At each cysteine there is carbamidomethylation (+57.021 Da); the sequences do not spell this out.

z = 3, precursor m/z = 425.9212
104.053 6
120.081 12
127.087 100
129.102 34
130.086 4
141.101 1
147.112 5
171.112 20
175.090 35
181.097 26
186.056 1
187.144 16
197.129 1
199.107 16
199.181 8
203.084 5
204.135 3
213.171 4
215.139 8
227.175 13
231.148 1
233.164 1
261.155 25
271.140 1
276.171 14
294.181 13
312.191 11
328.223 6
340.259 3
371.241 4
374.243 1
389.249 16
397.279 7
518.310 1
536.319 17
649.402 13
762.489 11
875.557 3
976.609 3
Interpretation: AMPTLLIFKGGK [99%]
Modifications: none | Formula: C60H102N14O14S | Theoretical neutral mass: 1274.7421 Da | Precursor error: -0.2 ppm | Matched intensity: 49% | Bond coverage: 10 of 11
Annotated peaks: 104.053 immonium M, 120.081 immonium F, 129.102 y1-H2O, 130.086 y1-NH3, 147.112 y1, 175.090 a2, 203.084 b2, 204.135 y2, 261.155 y3, 294.181 int(PTL-H2O), 312.191 int(PTL), 328.223 int(TLL), 340.259 int(LLI), 371.241 y4-H2O, 374.243 int(LIF), 389.249 y4, 536.319 y5, 649.402 y6, 762.489 y7, 875.557 y8, 976.609 y9

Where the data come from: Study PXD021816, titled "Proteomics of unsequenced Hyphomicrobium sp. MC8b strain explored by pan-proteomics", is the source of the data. The sample originates from Hyphomicrobium sp. MC8b. Experimental condition: strain: MC8b; material: cells; medium: mineral minimal medium; time: exponential phase; genome: PRJEB40967. Protease for the digest: trypsin. Measured on Q Exactive HF.